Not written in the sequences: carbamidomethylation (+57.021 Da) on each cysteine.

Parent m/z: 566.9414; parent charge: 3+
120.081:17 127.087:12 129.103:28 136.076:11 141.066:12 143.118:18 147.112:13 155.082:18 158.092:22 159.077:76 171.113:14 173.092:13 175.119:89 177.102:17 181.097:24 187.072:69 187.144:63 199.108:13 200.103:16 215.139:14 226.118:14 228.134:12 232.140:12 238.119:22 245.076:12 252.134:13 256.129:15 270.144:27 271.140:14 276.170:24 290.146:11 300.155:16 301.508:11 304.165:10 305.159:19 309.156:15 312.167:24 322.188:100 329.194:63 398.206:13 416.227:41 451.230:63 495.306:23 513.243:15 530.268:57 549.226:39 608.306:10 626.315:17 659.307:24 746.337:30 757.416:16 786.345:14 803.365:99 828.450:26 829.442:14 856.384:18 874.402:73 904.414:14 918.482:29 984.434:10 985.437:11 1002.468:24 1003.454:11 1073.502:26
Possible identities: {"DALGPTAAQAGSENSPGR": "very strong"}
Modified residues: none | Molecular formula: C68H111N23O28 | Calculated monoisotopic mass: 1697.7969 Da | Share of listed intensity explained: 61% | Bonds covered: 13 of 17 | Species: Streptomyces peucetius | Neutral mass: 1697.802 Da | Order not fixed by the main ion series: D1-A2, G4-A7
Fragment annotation: 175.119 (y_1) | 232.140 (y_2) | 329.194 (y_3) | 416.227 (y_4) | 530.268 (y_5) | 659.307 (y_6) | 746.337 (y_7) | 803.365 (y_8) | 874.402 (y_9) | 1002.468 (y_10) | 1073.502 (y_11) | 187.072 (b_2) | 300.155 (b_3) | 626.315 (b_7) | 158.092 (y_1-NH3) | 312.167 (y_3-NH3) | 200.103 (y_4-NH3(2+)) | 513.243 (y_5-NH3) | 786.345 (y_8-NH3) | 856.384 (y_9-H2O) | 985.437 (y_10-NH3) | 608.306 (b_7-H2O) | 159.077 (a_2) | 127.087 (internal-GP-CO) | 143.118 (internal-LG-CO) | 155.082 (internal-GP) | 171.113 (internal-LG) | 173.092 (internal-TA) | 181.097 (internal-PT-H2O) | 199.108 (internal-PT) | 238.119 (internal-GPT-H2O) | 252.134 (internal-PTA-H2O) | 256.129 (internal-GPT) | 270.144 (internal-PTA) | 271.140 (internal-AAQ)

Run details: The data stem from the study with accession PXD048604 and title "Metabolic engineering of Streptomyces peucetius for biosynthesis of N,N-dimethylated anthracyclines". Sample source (organism): Streptomyces peucetius subsp. caesius. Proteolytic enzyme: trypsin. The measurements used Q Exactive HF as the mass spectrometer and HCD for fragmentation.